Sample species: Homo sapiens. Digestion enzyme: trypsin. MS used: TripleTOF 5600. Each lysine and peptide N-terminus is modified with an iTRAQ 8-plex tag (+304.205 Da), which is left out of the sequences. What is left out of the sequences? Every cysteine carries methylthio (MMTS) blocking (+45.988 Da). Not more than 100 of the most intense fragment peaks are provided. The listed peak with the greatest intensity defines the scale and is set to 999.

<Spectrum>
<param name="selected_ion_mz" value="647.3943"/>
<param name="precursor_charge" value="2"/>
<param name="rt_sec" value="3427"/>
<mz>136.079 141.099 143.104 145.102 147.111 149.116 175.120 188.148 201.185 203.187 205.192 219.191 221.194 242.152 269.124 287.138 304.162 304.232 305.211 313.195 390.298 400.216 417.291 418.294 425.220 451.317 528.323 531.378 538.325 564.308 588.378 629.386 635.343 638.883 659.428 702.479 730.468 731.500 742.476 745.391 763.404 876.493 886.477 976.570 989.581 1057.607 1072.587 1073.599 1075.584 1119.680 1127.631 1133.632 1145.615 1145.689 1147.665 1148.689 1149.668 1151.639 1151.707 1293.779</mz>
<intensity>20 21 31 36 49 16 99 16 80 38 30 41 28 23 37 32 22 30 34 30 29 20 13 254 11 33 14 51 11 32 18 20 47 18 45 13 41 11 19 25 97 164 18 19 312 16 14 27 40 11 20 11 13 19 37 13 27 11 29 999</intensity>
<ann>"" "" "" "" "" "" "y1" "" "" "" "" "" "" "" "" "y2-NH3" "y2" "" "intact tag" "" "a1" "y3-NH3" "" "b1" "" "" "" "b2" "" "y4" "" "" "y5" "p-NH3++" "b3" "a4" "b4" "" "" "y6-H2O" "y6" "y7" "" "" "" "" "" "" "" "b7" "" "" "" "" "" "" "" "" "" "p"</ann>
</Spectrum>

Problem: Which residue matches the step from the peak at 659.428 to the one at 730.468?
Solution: The match is alanine (A): gap 71.040, residue mass 71.037.

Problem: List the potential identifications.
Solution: LLQAFLER (very high)

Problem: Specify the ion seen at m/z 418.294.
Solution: It is b1 at m/z 418.294: the first residue (L), charge 1+.